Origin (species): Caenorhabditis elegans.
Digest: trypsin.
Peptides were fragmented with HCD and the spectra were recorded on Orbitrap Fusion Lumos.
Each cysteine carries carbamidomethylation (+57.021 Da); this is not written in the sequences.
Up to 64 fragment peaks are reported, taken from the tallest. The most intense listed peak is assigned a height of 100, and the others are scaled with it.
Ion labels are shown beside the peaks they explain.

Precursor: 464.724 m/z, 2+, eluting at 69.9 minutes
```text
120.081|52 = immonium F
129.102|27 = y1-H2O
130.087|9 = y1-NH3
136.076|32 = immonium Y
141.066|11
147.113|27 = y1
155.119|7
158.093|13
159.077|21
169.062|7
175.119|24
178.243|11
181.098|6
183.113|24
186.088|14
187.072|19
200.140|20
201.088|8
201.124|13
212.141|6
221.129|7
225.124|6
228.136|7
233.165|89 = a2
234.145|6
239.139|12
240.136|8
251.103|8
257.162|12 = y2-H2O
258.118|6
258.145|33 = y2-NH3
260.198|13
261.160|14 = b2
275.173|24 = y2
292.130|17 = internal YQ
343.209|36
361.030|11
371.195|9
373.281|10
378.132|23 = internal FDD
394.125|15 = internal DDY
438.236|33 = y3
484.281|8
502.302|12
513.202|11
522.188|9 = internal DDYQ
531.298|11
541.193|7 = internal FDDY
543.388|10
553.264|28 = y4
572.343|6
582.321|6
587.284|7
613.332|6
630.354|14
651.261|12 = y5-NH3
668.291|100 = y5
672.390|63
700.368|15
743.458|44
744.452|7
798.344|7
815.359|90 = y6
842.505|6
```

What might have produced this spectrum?
LFDDYQK
Match confidence: very high
Runners-up: n/a

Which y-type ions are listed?
y1, y2, y3, y4, y5 and y6.

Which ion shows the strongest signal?
The peak at m/z 668.291 is assigned to y5, which represents the last 5 residues (DDYQK), charge 1+.

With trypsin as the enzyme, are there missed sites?
None.